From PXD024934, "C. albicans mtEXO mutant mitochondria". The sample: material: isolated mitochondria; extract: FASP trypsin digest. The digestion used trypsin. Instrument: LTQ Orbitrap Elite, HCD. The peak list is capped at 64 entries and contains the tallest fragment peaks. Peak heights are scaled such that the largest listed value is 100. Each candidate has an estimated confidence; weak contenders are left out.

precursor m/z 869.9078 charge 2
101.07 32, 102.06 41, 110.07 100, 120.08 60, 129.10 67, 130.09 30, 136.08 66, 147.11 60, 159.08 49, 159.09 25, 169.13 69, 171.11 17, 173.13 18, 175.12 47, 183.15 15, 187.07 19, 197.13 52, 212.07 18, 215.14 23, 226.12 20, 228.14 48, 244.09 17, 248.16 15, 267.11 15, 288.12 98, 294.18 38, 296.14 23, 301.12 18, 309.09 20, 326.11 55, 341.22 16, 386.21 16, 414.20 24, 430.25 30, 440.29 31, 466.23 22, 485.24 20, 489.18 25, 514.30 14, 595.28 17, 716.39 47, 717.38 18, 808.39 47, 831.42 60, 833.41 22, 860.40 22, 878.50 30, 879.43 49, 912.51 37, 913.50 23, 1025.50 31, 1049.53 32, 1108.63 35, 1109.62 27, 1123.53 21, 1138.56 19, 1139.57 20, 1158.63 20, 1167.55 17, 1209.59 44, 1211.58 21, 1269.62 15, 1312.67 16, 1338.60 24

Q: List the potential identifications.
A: TGEIEC[Carbamidomethyl]GLAGGVESMTK (confidence 0.99)

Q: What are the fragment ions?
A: y1 (147.11) | y2 (248.16) | y4 (466.23) | y5 (595.28) | y8 (808.39) | y9 (879.43) | y11 (1049.53) | y13 (1338.60) | b2 (159.08) | b3 (288.12) | y1-H2O (129.10) | y1-NH3 (130.09) | E immonium (102.06)

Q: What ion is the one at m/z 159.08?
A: m/z 159.08 represents b2, namely the first 2 residues (TG), charge 1+.